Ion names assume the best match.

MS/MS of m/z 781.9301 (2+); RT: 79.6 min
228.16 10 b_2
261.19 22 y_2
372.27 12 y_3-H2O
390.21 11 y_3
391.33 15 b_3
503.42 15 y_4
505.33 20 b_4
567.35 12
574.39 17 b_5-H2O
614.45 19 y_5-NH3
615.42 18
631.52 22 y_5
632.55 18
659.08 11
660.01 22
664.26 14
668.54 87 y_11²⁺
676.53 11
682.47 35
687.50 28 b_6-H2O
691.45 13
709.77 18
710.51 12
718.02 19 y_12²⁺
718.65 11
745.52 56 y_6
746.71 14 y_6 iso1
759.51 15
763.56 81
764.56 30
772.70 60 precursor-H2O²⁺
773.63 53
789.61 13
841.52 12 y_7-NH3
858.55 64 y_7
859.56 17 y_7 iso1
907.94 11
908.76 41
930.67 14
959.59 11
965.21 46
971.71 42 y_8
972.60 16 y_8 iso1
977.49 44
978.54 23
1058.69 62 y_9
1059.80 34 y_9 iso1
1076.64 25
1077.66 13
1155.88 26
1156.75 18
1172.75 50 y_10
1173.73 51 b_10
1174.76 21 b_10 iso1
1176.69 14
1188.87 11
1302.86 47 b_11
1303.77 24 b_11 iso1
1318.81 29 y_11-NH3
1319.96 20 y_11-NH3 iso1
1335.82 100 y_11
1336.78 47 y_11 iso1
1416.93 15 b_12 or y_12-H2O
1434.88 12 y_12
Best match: [+57.0215]-AVYNSILNKLENK
Confidence in the match: probable
Modifications: carbamidomethylation on the N-terminus; Chemical formula: C69H115N19O22; Theoretical neutral mass: 1561.8464 Da; Mass error: -0.5 ppm; Matched intensity: 62%; Bond coverage: 11 of 12; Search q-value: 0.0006; Measured neutral mass: 1561.846 Da; Residues the ladder does not order: N12-K13

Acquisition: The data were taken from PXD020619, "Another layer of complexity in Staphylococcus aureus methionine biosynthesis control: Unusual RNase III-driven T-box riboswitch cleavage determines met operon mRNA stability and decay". The sample analysed here came from Staphylococcus aureus subsp. aureus str. Newman. Sample conditions: strain: Newman; material: cells; medium: chemically defined medium without methionine; treatment: methionine addition after methionine deprivation; dose: 10 mM methionine; time: 240 min after methionine addition; method: Orbitrap Elite, label-free. Protein digestion was performed with trypsin. Fragmentation by CID. Fragment tolerance: 0.5 m/z.